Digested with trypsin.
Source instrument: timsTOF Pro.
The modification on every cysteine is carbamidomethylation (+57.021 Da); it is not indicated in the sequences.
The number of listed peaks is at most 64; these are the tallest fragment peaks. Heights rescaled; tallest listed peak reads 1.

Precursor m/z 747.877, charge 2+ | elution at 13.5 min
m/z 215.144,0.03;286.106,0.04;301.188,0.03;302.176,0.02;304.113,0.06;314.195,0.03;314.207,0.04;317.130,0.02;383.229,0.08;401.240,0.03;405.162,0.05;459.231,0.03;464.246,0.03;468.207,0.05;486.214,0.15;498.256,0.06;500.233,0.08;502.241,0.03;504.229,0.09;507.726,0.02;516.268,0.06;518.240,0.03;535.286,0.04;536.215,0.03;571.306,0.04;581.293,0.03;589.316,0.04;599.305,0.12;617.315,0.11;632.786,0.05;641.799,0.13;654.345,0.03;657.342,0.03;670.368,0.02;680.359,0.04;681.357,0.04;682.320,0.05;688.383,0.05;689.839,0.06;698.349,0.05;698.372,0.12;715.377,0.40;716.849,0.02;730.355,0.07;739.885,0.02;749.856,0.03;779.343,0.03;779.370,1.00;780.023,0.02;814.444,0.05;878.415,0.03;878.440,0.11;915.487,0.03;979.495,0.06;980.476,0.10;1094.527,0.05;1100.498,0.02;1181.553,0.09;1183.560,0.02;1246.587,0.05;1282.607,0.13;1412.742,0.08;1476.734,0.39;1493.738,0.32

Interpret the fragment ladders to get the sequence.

The precursor m/z of 747.877 at charge 2+ translates to a neutral mass of 1493.739 Da.

y series, read from the C-terminus, starting from water plus a proton (19.018):
y? 301.188: +282.170 = an open gap
y? 464.246: +163.058 = Y
y? 535.286: +71.040 = A
y? 682.320: +147.034 = M(+15.99)
y? 779.370: +97.050 = P
y? 878.440: +99.070 = V
y? 979.495: +101.055 = T
y? 1094.527: +115.032 = D
y? 1181.553: +87.026 = S
y? 1282.607: +101.054 = T
From the last y ion to the whole peptide (MH+): 212.14 = a gap consistent with L/I + V

Beginning at a proton (1.007), read the b ions from the N-terminus:
b? 314.207: +313.200 = an open gap
b? 401.240: +87.033 = S
b? 516.268: +115.028 = D
b? 617.315: +101.047 = T

Combined: <212.14>TSDTVPM[Oxidation]AY<282.170>. These steps give only the mass of each gap.

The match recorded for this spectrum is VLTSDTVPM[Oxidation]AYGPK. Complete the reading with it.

The gap of 212.14 is VL, calculated 212.152.
The gap of 282.170 is GPK, calculated 282.169.
Calculated mass 1493.744 Da; observed 1493.739 Da.

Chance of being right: 0.99
Fragment assignments: 779.370 y7 | 715.377 y7-CH4SO | 641.799 y12^2+ | 1282.607 y12 | 698.372 b7-H2O | 599.305 b6-H2O | 878.440 y8 | 617.315 b6 | 1181.553 y11 | 383.229 b4-H2O | 979.495 y9 | 304.113 internal TSD | 689.839 y13-NH3^2+ | 498.256 b5-H2O | 516.268 b5 | 632.786 y12-H2O^2+ | 682.320 y6 | 698.349 y13^2+ | 1094.527 y10 | 405.162 internal TSDT | 814.444 y8-CH4SO | 535.286 y5 | 286.106 internal TSD-H2O | 314.207 b3 | 589.316 a6 | 464.246 y4 | 301.188 y3 | 536.215 internal PM[Oxidation]AYG | 401.240 b4